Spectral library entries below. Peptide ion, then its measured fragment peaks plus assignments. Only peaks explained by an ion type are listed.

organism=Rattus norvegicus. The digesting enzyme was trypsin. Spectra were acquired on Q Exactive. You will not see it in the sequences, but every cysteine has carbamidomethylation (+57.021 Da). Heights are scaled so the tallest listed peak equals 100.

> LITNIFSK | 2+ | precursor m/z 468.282
(822.480,11) y_7,(804.453,3) y_7-H2O,
(709.383,72) y_6,(691.379,3) y_6-H2O,
(608.339,8) y_5,(494.297,12) y_4,
(476.247,4) internal TNIF,(381.211,40) y_3,
(329.182,41) internal ITN,(235.108,4) internal FS,
(234.146,25) y_2,(228.133,4) internal NI,
(227.175,14) b_2,(216.134,4) y_2-H2O,
(216.098,53) internal TN,(215.139,4) internal IT,
(200.139,5) internal NI-CO,(199.180,100) a_2,
(197.129,5) internal IT-H2O,(147.113,20) y_1,
(130.087,11) y_1-NH3,(129.103,17) y_1-H2O,
(120.081,20) imm F
Chance of being right: 99%

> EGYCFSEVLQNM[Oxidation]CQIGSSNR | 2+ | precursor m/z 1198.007
(1522.708,14) y_13,(1423.630,32) y_12,
(1310.541,30) y_11,(1182.483,25) y_10,
(1068.437,12) y_9,(972.376,9) b_8,
(921.418,20) y_8,(761.386,17) y_7,
(639.220,10) b_5-H2O,(633.337,28) y_6,
(520.252,100) y_5,(510.166,10) b_4,
(492.151,17) b_4-H2O,(463.225,23) y_4,
(376.197,19) y_3,(308.108,10) internal CF,
(289.161,10) y_2,(280.110,11) internal CF-CO,
(175.118,21) y_1,(136.075,30) imm Y,
(133.042,22) imm C(cam),(120.081,9) imm F
Chance of being right: 99%

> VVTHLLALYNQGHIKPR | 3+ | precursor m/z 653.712
(1112.609,41) y_9,(949.542,50) y_8,
(835.496,30) y_7,(761.945,42) y_13²⁺,
(734.458,38) b_7,(707.431,74) y_6,
(705.899,60) y_12²⁺ isotope,(705.400,52) y_12²⁺,
(650.401,34) y_5,(648.861,41) y_11²⁺,
(613.338,22) y_10²⁺,(556.802,23) y_9²⁺,
(554.318,23) b_10-NH3²⁺,(550.342,36) b_5,
(513.353,58) y_4,(437.245,41) b_4,
(409.253,30) a_4,(400.269,74) y_3,
(352.198,59) internal THL,(325.707,21) y_5²⁺,
(298.214,28) internal LLA,(272.171,100) y_2,
(251.151,53) internal HL,(239.114,96) internal TH,
(223.154,36) internal HL-CO,(211.119,23) internal TH-CO,
(201.122,27) internal VT,(199.145,61) b_2,
(195.086,31) internal GH,(175.118,37) y_1,
(171.148,99) a_2,(136.075,73) imm Y
Chance of being right: 99%

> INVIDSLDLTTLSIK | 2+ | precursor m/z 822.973
(1318.727,17) y_12,(1205.665,27) y_11,
(1090.619,12) y_10,(890.516,12) y_8,
(775.492,7) y_7,(662.413,9) y_6,
(561.360,6) y_5,(347.229,10) y_3,
(327.201,42) b_3,(228.135,100) b_2,
(214.118,10) internal NV,(211.107,11) b_2-NH3,
(201.122,8) internal SL,(200.138,6) a_2,
(186.124,9) internal NV-CO,(183.112,10) internal SL-H2O,
(173.128,5) internal SL-CO,(147.113,11) y_1,
(129.102,8) y_1-H2O
Chance of being right: 99%